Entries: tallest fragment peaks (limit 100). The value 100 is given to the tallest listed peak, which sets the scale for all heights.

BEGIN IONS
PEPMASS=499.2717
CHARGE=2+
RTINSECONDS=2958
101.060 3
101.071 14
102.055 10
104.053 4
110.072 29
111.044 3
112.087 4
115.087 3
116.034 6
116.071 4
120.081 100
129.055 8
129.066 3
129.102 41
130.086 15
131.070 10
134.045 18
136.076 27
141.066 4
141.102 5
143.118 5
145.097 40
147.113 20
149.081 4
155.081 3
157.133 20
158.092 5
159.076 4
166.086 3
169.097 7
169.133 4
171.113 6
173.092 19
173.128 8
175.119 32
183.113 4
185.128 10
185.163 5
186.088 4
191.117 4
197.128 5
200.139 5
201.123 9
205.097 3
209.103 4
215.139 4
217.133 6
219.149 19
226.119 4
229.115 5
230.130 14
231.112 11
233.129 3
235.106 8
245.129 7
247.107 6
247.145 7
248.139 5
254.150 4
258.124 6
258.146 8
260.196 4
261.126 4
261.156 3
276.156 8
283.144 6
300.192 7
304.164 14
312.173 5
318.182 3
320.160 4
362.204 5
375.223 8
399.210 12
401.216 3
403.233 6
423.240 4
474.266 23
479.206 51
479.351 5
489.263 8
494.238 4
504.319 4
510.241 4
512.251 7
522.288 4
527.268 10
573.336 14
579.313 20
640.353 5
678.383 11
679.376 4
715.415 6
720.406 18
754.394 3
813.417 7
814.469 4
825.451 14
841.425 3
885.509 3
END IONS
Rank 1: TAFVGFVEK - confident
Mass error: +0.8 ppm; Backbone bonds with an ion: 7 of 8; Protein: Transcription factor COE1 (EBF1, Q9UH73); Neutral mass: 996.529 Da; Residues whose order the peaks leave open: T1-A2
Fragment matches: y(1) at 147.113 | y(2) at 276.156 | y(3) at 375.223 | y(4) at 522.288 | y(5) at 579.313 | y(6) at 678.383 | y(7) at 825.451 | b(2) at 173.092 | b(3) at 320.160 | y(1)-H2O at 129.102 | y(1)-NH3 at 130.086 | y(2)-H2O at 258.146 | b(2)-H2O at 155.081 | b(4)-H2O at 401.216 | a(2) at 145.097 | internal-FVG at 304.164 | internal-AFV at 318.182 | internal-VGFV at 403.233 | imm. E at 102.055 | imm. F at 120.081

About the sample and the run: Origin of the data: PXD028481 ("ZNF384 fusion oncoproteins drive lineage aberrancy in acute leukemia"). Sample organism: Homo sapiens. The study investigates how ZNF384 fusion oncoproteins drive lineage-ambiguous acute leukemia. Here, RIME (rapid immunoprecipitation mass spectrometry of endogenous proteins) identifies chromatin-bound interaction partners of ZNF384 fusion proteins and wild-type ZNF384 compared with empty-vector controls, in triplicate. Proteins were digested with trypsin. Note that the data were acquired on Q Exactive with HCD fragmentation.